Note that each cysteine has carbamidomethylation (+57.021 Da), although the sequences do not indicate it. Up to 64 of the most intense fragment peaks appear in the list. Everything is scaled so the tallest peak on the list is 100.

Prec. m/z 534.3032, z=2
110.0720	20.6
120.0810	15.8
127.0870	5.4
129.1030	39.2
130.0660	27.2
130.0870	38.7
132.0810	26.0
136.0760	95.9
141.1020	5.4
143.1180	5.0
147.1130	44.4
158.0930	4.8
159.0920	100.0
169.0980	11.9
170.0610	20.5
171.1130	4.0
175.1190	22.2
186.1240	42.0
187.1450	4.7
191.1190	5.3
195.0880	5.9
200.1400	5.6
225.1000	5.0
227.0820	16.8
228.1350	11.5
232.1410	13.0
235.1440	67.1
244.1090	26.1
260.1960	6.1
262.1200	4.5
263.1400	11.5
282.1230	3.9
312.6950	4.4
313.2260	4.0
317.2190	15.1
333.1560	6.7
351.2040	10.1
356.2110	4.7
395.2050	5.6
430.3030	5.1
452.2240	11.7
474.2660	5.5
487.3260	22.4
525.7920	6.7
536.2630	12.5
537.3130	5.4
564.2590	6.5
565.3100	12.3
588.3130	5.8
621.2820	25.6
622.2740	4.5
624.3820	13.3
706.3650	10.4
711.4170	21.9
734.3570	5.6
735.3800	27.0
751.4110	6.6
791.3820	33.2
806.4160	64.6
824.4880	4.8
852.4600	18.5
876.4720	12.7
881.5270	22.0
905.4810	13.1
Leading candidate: WGLSHGIGLK
Probability: 99%
Modifications: none
Elemental formula: C50H78N14O12
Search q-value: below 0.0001
Protein: Pyruvate kinase (ace-8, Q7RVA8)
Location: 479-488
Species: Neurospora crassa
Measured neutral mass: 1066.592 Da
Residues the ladder does not order: none
Fragment ions:
imm W: 159.0920
y1: 147.1130
y1-H2O: 129.1030
y1-NH3: 130.0870
b2: 244.1090
y5: 487.3260
y9: 881.5270
y7: 711.4170
imm H: 110.0720
y3: 317.2190
y6: 624.3820
int GIG: 228.1350
prec-NH3++: 525.7920
y2: 260.1960
int GLSH: 395.2050
y4: 430.3030
y7++: 356.2110
y6++: 312.6950

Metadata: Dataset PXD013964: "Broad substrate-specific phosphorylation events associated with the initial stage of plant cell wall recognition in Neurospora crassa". Taxonomy: Neurospora crassa. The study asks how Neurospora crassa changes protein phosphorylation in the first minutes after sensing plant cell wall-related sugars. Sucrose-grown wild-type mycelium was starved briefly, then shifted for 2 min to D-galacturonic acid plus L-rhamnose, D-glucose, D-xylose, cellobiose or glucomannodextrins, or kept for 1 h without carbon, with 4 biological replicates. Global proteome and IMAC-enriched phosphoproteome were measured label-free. Conditions of this sample: strain: FGSC 2489; genotype: wild type; medium: Vogel's salts, pre-grown on 2% sucrose; treatment: cellobiose; dose: 0.5%; time: 2 minute. Proteins were subjected to digestion with trypsin. What were the spectra measured on? Q Exactive.